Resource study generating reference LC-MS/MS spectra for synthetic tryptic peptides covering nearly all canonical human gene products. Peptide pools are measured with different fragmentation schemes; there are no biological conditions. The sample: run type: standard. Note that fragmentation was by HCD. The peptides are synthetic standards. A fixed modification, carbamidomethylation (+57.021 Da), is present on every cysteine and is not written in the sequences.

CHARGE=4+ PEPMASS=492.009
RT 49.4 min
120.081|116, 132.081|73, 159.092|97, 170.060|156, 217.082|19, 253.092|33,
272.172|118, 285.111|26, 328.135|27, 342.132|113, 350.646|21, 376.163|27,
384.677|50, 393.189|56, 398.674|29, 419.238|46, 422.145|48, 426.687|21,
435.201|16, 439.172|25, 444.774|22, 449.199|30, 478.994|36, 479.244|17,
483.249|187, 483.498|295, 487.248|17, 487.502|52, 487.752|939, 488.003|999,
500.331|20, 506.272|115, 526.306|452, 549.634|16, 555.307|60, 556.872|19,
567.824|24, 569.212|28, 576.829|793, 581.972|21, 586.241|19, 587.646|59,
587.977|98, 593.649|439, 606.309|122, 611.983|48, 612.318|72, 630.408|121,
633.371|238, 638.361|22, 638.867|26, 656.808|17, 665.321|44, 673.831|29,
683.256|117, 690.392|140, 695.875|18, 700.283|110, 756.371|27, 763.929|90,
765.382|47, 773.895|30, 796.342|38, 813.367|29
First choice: WDHFNLTYRILSFPR
P(correct): 99%
Lower-ranked matches: n/a
PTMs: none | Calculated monoisotopic mass: 1964.0057 Da | Explained intensity: 75% | Measured neutral mass: 1964.007 Da | Order taken from the database: R9-I10, P14-R15
Ion assignments: 488.003 -> precursor-NH3++++ iso1, 487.752 -> precursor-NH3++++, 576.829 -> y9++, 526.306 -> y8++, 593.649 -> y14+++, 633.371 -> y10++, 690.392 -> y11++, 272.172 -> y2, 683.256 -> b5-NH3, 120.081 -> Imm-F, 506.272 -> y4, 342.132 -> b5-NH3++, 700.283 -> b5, 159.092 -> Imm-W, 763.929 -> y12++, 555.307 -> y13+++, 487.502 -> precursor-H2O++++, 765.382 -> b12-NH3++, 419.238 -> y3, 665.321 -> b10-NH3++, 796.342 -> b6-NH3, 253.092 -> DH internal, 449.199 -> b7-NH3++, 773.895 -> b12++, 813.367 -> b6, 673.831 -> b10++, 398.674 -> b6-NH3++, 439.172 -> b3, 567.824 -> y9-H2O++, 444.774 -> y7++, 350.646 -> b5++, 586.241 -> b4